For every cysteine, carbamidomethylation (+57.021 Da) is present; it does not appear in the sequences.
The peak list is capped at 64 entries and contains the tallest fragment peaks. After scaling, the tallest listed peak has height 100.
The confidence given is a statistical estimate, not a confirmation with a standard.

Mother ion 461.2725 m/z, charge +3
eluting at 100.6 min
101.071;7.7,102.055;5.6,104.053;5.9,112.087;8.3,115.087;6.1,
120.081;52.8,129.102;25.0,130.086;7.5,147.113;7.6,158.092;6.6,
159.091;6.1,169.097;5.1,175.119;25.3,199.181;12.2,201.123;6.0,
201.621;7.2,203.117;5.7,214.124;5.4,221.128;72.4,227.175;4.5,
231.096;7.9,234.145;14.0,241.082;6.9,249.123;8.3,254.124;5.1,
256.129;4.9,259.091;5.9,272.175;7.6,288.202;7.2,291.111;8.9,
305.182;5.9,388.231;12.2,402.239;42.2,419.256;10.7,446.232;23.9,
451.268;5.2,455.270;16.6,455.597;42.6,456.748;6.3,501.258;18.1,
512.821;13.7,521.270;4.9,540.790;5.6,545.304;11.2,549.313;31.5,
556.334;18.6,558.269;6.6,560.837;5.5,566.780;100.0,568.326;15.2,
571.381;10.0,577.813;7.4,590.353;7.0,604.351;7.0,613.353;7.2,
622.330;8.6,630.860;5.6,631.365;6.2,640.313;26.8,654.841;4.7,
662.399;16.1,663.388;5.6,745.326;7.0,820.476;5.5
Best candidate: NRSPLIRVPSSR
Conf.: 99%
Mods: none; Molecular formula: C58H104N22O17; Calculated mass: 1380.7950 Da; Explained intensity: 25%; Bonds covered: 7 of 11
Peak assignments:
imm. R-NH3 112.087
y1-NH3+ 158.092
y1+ 175.119
b2-NH3+ 254.124
b7++ 419.256
y4+ 446.232
p-H2O+++ 455.270
p-NH3+++ 455.597
y9++ 512.821
y5+ 545.304
y10++ 556.334
b10++ 560.837
b5+ 568.326
b11++ 604.351
b6-H2O+ 663.388
b7-NH3+ 820.476

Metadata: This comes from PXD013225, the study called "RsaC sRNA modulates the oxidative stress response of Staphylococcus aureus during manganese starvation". Species of origin: Staphylococcus aureus. Cytoplasmic protein extracts from cells grown 6 h, trypsin digestion, label-free spectral count nanoLC-MS/MS (TripleTOF 5600 or Q Exactive), in triplicate. The digestion used trypsin.